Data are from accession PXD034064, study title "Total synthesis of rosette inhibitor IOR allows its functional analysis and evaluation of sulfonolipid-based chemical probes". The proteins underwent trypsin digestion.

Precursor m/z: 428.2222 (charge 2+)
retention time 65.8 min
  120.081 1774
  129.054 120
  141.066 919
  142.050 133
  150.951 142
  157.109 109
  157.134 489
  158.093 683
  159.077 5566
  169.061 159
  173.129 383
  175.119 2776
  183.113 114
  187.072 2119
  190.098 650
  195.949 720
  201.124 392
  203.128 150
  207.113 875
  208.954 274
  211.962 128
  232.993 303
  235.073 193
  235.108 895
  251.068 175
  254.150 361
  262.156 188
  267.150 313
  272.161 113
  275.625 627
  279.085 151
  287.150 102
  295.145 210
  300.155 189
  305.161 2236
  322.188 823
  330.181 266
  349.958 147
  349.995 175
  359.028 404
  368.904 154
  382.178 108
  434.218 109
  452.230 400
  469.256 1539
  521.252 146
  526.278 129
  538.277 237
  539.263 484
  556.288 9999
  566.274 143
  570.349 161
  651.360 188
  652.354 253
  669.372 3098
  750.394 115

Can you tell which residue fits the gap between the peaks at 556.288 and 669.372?
With a residue mass of 113.084, leucine or isoleucine (L/I) matches the gap of 113.084.

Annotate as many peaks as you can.
556.288: y4+
159.077: a2+
669.372: y5+
175.119: y1+
305.161: y2-NH3+
187.072: b2+
120.081: imm. F
469.256: y3+
235.108: int SF
207.113: int SF-CO
322.188: y2+
158.093: y1-NH3+
539.263: y4-NH3+
452.230: y3-NH3+
201.124: int IS
173.129: int IS-CO
267.150: int FF-CO
538.277: y4-H2O+
295.145: int FF
300.155: b3+
651.360: y5-H2O+
169.061: b2-H2O+
183.113: int IS-H2O
272.161: a3+
157.109: y1-H2O+
382.178: int SFF

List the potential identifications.
- DAISFFR (99%)